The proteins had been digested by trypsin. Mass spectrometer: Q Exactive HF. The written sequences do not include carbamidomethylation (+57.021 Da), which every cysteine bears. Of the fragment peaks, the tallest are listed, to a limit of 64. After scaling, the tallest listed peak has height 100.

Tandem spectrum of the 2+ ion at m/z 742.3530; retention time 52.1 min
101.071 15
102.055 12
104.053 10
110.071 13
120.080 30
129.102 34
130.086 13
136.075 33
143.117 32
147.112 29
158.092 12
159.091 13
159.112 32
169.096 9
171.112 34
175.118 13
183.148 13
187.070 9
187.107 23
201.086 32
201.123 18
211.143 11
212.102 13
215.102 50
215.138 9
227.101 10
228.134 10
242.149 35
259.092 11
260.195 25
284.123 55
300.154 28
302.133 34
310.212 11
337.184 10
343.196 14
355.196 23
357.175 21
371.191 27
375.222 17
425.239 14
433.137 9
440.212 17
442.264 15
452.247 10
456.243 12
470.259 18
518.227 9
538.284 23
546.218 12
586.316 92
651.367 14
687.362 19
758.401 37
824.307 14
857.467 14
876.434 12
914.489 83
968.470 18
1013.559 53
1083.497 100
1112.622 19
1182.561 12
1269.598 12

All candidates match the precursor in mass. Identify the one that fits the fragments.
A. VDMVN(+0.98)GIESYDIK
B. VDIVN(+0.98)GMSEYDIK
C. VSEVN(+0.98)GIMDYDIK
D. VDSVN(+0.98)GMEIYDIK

The answer is D. Matched b and y ions per candidate: 6 for A, 6 for B, 5 for C and 11 for D.

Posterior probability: 99%
What each peak is:
- 102.06: E immonium
- 104.05: M immonium
- 129.10: y1-H2O
- 130.09: y1-NH3
- 136.08: Y immonium
- 147.11: y1
- 187.11: a2
- 215.10: b2
- 260.20: y2
- 284.12: b3-H2O
- 302.13: b3
- 375.22: y3
- 433.14: internal-N(+0.98)GME
- 538.28: y4
- 651.37: y5
- 968.47: y8
- 1083.50: y9
- 1182.56: y10
- 1269.60: y11